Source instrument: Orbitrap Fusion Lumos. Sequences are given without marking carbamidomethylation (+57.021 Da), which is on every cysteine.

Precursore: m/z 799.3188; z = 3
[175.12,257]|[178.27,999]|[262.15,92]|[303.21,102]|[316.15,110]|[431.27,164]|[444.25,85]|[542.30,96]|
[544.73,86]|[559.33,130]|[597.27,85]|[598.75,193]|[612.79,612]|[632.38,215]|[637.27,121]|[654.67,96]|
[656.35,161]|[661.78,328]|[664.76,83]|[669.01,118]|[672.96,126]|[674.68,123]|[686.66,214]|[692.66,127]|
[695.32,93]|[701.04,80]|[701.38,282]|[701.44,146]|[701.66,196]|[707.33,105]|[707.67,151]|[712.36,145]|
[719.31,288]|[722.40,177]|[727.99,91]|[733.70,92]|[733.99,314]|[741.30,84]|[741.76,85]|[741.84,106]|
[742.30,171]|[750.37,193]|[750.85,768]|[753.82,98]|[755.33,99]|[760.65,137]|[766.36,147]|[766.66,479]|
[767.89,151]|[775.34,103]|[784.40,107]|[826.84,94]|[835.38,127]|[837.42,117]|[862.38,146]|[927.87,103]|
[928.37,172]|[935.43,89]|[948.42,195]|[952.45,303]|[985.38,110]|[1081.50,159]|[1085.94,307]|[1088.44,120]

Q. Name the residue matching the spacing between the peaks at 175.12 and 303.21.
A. The two peaks differ by 128.09; this matches lysine (K), residue mass 128.09.

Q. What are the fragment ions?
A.
m/z 175.12: y1
m/z 303.21: y2
m/z 431.27: y3
m/z 559.33: y4
m/z 722.40: y5
m/z 837.42: y6
m/z 952.45: y7
m/z 1081.50: y8
m/z 444.25: b4
m/z 775.34: b7
m/z 542.30: y4-NH3
m/z 935.43: y7-NH3
m/z 826.84: y13-H3PO4²⁺
m/z 927.87: y15-H3PO4²⁺
m/z 985.38: y16-H3PO4²⁺
m/z 1088.44: b10-H3PO4
m/z 544.73: b10-H3PO4²⁺
m/z 766.66: p-H3PO4³⁺
m/z 316.15: int(SLD)
m/z 928.37: y15-H3PO4²⁺ M+1

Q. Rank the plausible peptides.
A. KSLDSDES[Phospho]EDEEDDYQQKR (good, 95%)